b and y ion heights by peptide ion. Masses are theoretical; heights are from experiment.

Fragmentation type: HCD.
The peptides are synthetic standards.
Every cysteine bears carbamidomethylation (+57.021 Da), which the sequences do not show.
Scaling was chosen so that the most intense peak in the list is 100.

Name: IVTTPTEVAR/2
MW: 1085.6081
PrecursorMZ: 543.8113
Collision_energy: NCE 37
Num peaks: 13
175.12 10 y1
213.16 32 b2
246.16 3 y2
314.21 4 b3
336.69 22 y6++
345.22 10 y3
387.21 2 y7++
474.27 7 y4
575.31 13 y5
672.37 82 y6
773.42 17 y7
874.46 100 y8
973.53 9 y9

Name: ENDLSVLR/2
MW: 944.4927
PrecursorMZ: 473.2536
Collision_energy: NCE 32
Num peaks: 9
175.12 17 y1
244.09 2 b2
288.20 20 y2
359.12 4 b3
387.27 22 y3
474.30 100 y4
587.39 25 y5
702.41 30 y6
816.46 5 y7

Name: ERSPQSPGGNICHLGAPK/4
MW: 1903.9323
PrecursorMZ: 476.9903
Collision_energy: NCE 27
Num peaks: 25
147.11 3 y1
244.17 17 y2
286.15 3 b2
299.65 10 b5++
311.69 1 y6++
315.20 2 y3
343.17 11 b6++
372.22 9 y4
373.18 3 b3
391.69 2 b7++
407.55 74 y12+++
436.56 5 y13+++
448.24 1 y8++
485.31 6 y5
505.27 2 y9++
533.78 7 y10++
562.29 31 y11++
598.29 27 b5
610.81 100 y12++
622.37 5 y6
654.33 22 y13++
685.33 25 b6
782.40 8 y7
895.48 2 y8
1123.57 3 y11

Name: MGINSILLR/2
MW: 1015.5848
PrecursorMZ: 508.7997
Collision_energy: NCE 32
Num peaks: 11
175.12 16 y1
189.07 30 b2
288.20 11 y2
302.15 10 b3
401.29 21 y3
416.20 2 b4
514.37 18 y4
601.40 44 y5
715.45 100 y6
828.53 15 y7
885.55 61 y8

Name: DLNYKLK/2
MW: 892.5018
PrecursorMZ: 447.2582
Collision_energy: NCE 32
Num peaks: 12
147.11 21 y1
229.12 26 b2
260.20 23 y2
333.20 5 y5++
343.16 10 b3
388.29 26 y3
389.74 10 y6++
506.22 3 b4
551.36 38 y4
665.40 100 y5
747.40 5 b6
778.48 5 y6